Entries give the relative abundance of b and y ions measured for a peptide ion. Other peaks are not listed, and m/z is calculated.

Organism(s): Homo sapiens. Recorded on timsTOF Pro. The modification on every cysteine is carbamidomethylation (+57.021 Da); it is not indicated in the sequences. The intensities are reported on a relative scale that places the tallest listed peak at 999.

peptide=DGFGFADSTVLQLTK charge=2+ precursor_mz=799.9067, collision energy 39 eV
248.160 323 y2
320.124 672 b3
361.245 345 y3
377.146 378 b4
489.303 466 y4
524.214 264 b5
595.251 452 b6
602.387 290 y5
701.456 378 y6
710.278 40 b7
797.310 287 b8
802.503 316 y7
889.535 386 y8
898.358 195 b9
1004.562 632 y9
1075.599 999 y10
1222.668 419 y11
1279.689 316 y12

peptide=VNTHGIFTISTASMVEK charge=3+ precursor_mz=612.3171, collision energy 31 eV
375.224 382 y3
435.727 530 b8^2+
452.225 523 b4
506.264 362 y4
509.247 530 b5
593.296 362 y5
622.331 476 b6
664.333 543 y6
665.344 603 b13^2+
765.381 329 y7
769.399 409 b7
852.413 617 y8
870.447 999 b8
965.497 483 y9
983.531 389 b9
1066.545 557 y10
1070.563 396 b10

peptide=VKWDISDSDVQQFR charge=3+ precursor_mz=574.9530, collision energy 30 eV
414.250 580 b3
450.246 454 y3
529.277 601 b4
578.305 636 y4
642.361 657 b5
677.373 999 y5
729.393 217 b6
792.400 657 y6
812.392 671 y13^2+
844.420 391 b7
879.432 545 y7
1046.479 587 b9
1081.491 692 y9

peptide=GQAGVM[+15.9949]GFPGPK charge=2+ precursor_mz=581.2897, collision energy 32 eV
244.166 72 y2
257.124 103 b3
301.187 122 y3
314.146 27 b4
413.214 44 b5
545.308 36 y5
749.365 999 y7
848.433 172 y8
905.455 596 y9
976.492 605 y10

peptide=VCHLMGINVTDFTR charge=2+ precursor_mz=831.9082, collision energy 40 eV
260.106 212 b2
276.167 170 y2
397.165 999 b3
423.235 492 y3
510.249 744 b4
538.262 112 y4
639.310 143 y5
641.290 821 b5
698.311 113 b6
738.378 123 y6
811.395 171 b7
852.421 557 y7
925.438 47 b8
965.505 112 y8
1022.527 555 y9
1024.507 146 b9
1153.567 511 y10
1240.581 104 b11
1266.651 184 y11
1387.650 74 b12
1403.710 110 y12
1563.741 14 y13

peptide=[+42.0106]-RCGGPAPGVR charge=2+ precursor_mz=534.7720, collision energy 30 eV
359.150 574 b2
473.193 745 b4
499.299 619 y5
570.245 813 b5
596.352 447 y6
710.394 999 y8
894.425 858 b9

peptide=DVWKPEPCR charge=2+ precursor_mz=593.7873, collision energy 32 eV
335.150 260 y2
432.202 221 y3
529.277 182 b4
561.245 66 y4
658.298 999 y5
755.372 347 b6
786.393 188 y6
972.472 203 y7

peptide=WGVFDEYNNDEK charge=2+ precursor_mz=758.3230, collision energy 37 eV
244.108 277 b2
276.155 189 y2
343.176 258 b3
391.182 112 y3
490.245 128 b4
505.225 302 y4
605.272 236 b5
619.268 519 y5
734.314 60 b6
782.332 605 y6
897.378 102 b7
911.374 947 y7
1011.421 347 b8
1026.401 235 y8
1125.464 125 b9
1173.469 999 y9
1240.491 77 b10
1272.538 198 y10
1329.559 90 y11
1369.533 150 b11

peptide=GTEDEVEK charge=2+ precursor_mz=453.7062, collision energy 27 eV
276.155 230 y2
288.119 152 b3
375.224 150 y3
504.266 106 y4
619.293 312 y5
748.336 999 y6
849.384 162 y7

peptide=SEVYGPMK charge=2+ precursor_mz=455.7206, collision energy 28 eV
278.153 458 y2
375.206 999 y3
432.228 721 y4
595.291 397 y5
694.359 891 y6
823.402 649 y7

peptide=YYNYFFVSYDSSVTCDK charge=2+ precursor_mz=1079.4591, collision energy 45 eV
327.134 419 b2
422.170 395 y3
441.177 628 b3
523.218 733 y4
604.240 467 b4
751.309 491 b5
796.351 733 y7
898.377 814 b6
911.378 637 y8
997.445 620 b7
1074.441 483 y9
1084.477 637 b8
1161.473 999 y10
1260.541 556 y11
1407.610 346 y12
1449.600 637 b11

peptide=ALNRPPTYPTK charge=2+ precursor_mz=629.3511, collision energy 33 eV
345.213 784 y3
455.272 881 b4
508.277 591 y4
552.325 999 b5
750.426 978 b7
803.430 719 y7
913.489 870 b8
1111.589 870 b10

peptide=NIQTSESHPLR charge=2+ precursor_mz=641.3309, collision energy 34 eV
385.256 699 y3
457.241 873 b4
522.315 999 y4
673.315 621 b6
738.389 543 y6
760.347 951 b7
825.421 621 y7
926.469 708 y8
1054.528 446 y9